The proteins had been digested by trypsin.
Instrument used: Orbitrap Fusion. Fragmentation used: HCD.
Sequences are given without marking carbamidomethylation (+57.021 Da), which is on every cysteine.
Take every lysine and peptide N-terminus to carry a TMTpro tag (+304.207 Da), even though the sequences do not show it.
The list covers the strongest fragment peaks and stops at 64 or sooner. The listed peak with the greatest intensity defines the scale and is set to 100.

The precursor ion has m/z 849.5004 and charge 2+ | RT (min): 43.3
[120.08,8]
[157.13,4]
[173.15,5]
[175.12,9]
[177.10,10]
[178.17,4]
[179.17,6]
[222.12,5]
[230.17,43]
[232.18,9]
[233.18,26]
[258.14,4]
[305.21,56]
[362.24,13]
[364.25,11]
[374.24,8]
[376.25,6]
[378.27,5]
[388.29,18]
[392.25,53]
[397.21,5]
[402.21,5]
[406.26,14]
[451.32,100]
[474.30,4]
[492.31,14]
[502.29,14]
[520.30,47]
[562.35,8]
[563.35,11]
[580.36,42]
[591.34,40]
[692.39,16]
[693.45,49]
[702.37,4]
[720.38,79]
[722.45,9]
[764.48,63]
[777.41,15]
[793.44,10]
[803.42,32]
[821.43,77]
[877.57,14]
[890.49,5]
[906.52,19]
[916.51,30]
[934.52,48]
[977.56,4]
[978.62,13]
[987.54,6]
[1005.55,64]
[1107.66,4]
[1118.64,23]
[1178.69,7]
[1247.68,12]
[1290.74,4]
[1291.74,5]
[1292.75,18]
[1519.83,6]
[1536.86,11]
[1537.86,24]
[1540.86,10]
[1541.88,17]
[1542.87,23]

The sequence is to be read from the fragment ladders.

The precursor has m/z 849.5004 and charge 2+, which gives a neutral mass of 1696.986 Da.

From the C-terminus, the y series, with water plus one proton (19.018) as its origin:
y1 451.32: +432.30 = K(+304.21)
y2 580.36: +129.04 = E
y3 693.45: +113.09 = L/I
y4 764.48: +71.03 = A
y5 877.57: +113.09 = L/I
y6 978.62: +101.05 = T
y7 1107.66: +129.04 = E
y8 1178.69: +71.03 = A
From the last y ion to the whole peptide (MH+): 519.30 = perhaps N + T, or Q + S, after taking off the terminal +304.21 (order unknown)

b-ion series, N-terminus onward, starting at 1.007 (a proton):
b1 392.25: +391.24 = S with the terminal +304.21
b2 520.30: +128.05 = Q
b3 591.34: +71.04 = A
b4 720.38: +129.04 = E
b5 821.43: +101.05 = T
b6 934.52: +113.09 = L/I
b7 1005.55: +71.03 = A
b8 1118.64: +113.09 = L/I
b9 1247.68: +129.04 = E
Last b ion to MH+ minus water: 432.30 = K(+304.21)

Match: SQAETIALEK, calculated mass 1696.986 Da. These steps cannot tell L from I.

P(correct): 0.99
Identified fragments: y(1) at 451.32, y(2) at 580.36, y(3) at 693.45, y(4) at 764.48, y(5) at 877.57, y(6) at 978.62, y(7) at 1107.66, y(8) at 1178.69, b(1) at 392.25, b(2) at 520.30, b(3) at 591.34, b(4) at 720.38, b(5) at 821.43, b(6) at 934.52, b(7) at 1005.55, b(8) at 1118.64, b(9) at 1247.68, y(2)-18 at 562.35, b(2)-18 at 502.29, b(4)-18 at 702.37, b(5)-18 at 803.42, b(6)-18 at 916.51, b(7)-18 at 987.54, a(1) at 364.25, a(2) at 492.31, a(3) at 563.35, a(4) at 692.39, a(5) at 793.44, a(6) at 906.52, a(7) at 977.56, cleaved tag at 305.21